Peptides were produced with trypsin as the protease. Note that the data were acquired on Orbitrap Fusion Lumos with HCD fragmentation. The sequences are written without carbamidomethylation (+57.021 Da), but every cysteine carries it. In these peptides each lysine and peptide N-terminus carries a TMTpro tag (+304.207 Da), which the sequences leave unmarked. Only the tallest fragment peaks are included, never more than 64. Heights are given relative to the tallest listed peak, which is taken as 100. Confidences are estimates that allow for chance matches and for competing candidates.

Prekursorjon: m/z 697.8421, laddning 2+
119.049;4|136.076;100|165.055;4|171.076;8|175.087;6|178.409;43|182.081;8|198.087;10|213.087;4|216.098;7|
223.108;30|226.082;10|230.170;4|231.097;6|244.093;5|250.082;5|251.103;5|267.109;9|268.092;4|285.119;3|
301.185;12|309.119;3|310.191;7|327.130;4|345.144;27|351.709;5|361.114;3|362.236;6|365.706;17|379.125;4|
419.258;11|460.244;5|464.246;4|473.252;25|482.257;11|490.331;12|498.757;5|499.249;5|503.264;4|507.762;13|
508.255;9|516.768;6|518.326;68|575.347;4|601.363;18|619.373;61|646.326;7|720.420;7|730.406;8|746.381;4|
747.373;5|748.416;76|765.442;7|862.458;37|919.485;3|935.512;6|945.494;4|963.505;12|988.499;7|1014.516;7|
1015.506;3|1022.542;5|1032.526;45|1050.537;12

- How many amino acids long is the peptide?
  10 residues in total.

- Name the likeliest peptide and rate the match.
  GGVTENTSYY (0.99)

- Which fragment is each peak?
  immonium Y = 136.076, y1 = 182.081, int(NT-H2O) = 198.087, int(TE-H2O) = 213.087, int(NT) = 216.098, int(SY-CO) = 223.108, int(EN-H2O) = 226.082, int(TE) = 231.097, int(EN) = 244.093, int(SY) = 251.103, y2 = 345.144, b1 = 362.236, b2 = 419.258, a3 = 490.331, b3 = 518.326, b4-H2O = 601.363, b4 = 619.373, a5 = 720.420, b5-H2O = 730.406, b5 = 748.416, b6 = 862.458, a7 = 935.512, b7-H2O = 945.494, b7 = 963.505, a8 = 1022.542, b8-H2O = 1032.526, b8 = 1050.537

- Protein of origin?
  General transcription factor IIF subunit 1 (GTF2F1, P35269), residues 116 to 125.